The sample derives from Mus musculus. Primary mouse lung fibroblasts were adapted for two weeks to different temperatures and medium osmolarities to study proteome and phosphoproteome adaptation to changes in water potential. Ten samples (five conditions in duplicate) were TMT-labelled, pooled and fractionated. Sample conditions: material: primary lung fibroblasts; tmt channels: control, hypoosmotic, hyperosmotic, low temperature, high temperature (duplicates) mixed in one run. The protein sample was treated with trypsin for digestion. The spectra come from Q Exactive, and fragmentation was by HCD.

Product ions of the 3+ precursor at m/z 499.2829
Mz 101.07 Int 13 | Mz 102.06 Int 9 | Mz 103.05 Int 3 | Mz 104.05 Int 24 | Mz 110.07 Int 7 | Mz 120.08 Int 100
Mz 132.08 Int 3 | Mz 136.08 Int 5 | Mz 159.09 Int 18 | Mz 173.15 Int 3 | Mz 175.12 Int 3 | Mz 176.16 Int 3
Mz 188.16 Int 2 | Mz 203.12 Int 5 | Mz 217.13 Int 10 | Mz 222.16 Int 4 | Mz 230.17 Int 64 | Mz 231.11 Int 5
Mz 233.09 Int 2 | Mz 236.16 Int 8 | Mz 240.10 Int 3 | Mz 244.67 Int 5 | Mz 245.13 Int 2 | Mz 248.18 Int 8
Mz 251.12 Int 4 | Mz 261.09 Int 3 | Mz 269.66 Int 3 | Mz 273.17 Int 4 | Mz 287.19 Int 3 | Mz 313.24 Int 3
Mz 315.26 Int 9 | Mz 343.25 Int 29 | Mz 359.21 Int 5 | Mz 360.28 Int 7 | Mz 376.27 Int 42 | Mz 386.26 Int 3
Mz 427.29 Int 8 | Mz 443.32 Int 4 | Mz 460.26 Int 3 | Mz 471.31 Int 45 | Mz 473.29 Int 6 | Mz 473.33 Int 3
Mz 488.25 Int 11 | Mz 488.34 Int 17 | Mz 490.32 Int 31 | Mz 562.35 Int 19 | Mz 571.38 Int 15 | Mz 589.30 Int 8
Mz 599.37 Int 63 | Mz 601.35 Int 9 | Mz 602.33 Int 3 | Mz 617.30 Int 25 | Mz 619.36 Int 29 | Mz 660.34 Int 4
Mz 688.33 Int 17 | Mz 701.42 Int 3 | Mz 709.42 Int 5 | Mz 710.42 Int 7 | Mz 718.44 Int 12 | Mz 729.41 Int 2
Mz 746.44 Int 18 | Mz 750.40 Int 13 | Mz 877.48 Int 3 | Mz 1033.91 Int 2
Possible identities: {"[+229.1629]-LQQFMENK[+229.1629]": "99%"}
PTMs: a TMT 6/10/11-plex tag on the N-terminus and a TMT 6/10/11-plex tag on K8; Chemical formula: C61[13C]8H112N14[15N]2O18S; Precursor mass error: -0.1 ppm; Share of listed intensity explained: 68%; Bonds covered: 7 of 7; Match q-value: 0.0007; Taxon: Mus musculus; Order not shown by the fragments: none
Fragment annotation: 101.07 Q immonium | 102.06 E immonium | 104.05 M immonium | 120.08 F immonium | 230.17 cleaved tag | 233.09 int(ME-CO) | 261.09 int(ME) | 315.26 a1 | 343.25 b1 | 376.27 y1 | 443.32 a2 | 471.31 b2 | 473.29 y2-NH3 | 490.32 y2 | 571.38 a3 | 599.37 b3 | 601.35 y3-H2O | 602.33 y3-NH3 | 619.36 y3 | 718.44 a4 | 729.41 b4-NH3 | 746.44 b4 | 750.40 y4 | 877.48 b5